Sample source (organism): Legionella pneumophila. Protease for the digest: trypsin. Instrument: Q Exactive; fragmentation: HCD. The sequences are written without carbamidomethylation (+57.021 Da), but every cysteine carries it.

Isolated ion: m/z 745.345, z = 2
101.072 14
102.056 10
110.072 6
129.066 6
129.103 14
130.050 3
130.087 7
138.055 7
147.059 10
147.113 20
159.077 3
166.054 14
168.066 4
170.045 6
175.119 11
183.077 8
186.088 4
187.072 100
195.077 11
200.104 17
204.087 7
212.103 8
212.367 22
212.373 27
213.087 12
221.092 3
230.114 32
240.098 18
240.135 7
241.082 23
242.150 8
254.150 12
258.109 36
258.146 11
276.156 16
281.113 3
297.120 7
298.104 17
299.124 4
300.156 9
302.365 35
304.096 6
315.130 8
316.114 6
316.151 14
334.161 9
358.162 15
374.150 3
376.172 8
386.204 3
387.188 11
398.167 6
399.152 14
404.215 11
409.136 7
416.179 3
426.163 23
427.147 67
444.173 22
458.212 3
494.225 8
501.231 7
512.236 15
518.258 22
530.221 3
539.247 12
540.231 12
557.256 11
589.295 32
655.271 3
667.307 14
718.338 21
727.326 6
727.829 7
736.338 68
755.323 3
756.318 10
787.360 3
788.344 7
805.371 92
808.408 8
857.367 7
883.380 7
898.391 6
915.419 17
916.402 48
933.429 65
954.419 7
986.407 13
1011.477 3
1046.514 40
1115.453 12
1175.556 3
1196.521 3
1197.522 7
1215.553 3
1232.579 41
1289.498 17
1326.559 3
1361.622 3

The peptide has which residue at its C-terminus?
Lysine, symbol K.

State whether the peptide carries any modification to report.
No, nothing to report.

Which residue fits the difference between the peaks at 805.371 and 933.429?
A gap of 128.058 fits glutamine (Q), residue mass 128.059.

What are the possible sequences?
QEGEIQSEANQEK - high, 99%

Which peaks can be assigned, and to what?
147.113 = y1+ | 276.156 = y2+ | 404.215 = y3+ | 518.258 = y4+ | 589.295 = y5+ | 718.338 = y6+ | 805.371 = y7+ | 933.429 = y8+ | 1046.514 = y9+ | 1175.556 = y10+ | 1232.579 = y11+ | 1361.622 = y12+ | 258.109 = b2+ | 315.130 = b3+ | 444.173 = b4+ | 557.256 = b5+ | 129.103 = y1-H2O+ | 130.087 = y1-NH3+ | 258.146 = y2-H2O+ | 386.204 = y3-H2O+ | 387.188 = y3-NH3+ | 501.231 = y4-NH3+ | 787.360 = y7-H2O+ | 788.344 = y7-NH3+ | 915.419 = y8-H2O+ | 916.402 = y8-NH3+ | 458.212 = y8-H2O++ | 1215.553 = y11-NH3+ | 240.098 = b2-H2O+ | 241.082 = b2-NH3+ | 297.120 = b3-H2O+ | 298.104 = b3-NH3+ | 426.163 = b4-H2O+ | 427.147 = b4-NH3+ | 539.247 = b5-H2O+ | 540.231 = b5-NH3+ | 667.307 = b6-H2O+ | 755.323 = b7-NH3+ | 883.380 = b8-H2O+ | 954.419 = b9-H2O+ | 1196.521 = b11-H2O+ | 1326.559 = b12-NH3+ | 101.072 = a1+ | 230.114 = a2+ | 416.179 = a4+ | 736.338 = precursor-H2O++ | 159.077 = internal-EG-CO | 186.088 = internal-AN | 187.072 = internal-EG | 242.150 = internal-IQ | 300.156 = internal-GEI | 316.114 = internal-EGE | 102.056 = imm E

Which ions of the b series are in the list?
b2, b3, b4 and b5.

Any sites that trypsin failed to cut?
None were missed.

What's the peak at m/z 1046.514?
At m/z 1046.514: y9+, corresponding to the last 9 residues (IQSEANQEK), charge 1+.

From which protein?
Tetratricopeptide repeat protein (JBJ86_04030, A0AAN5PHR2), residues 260 to 272.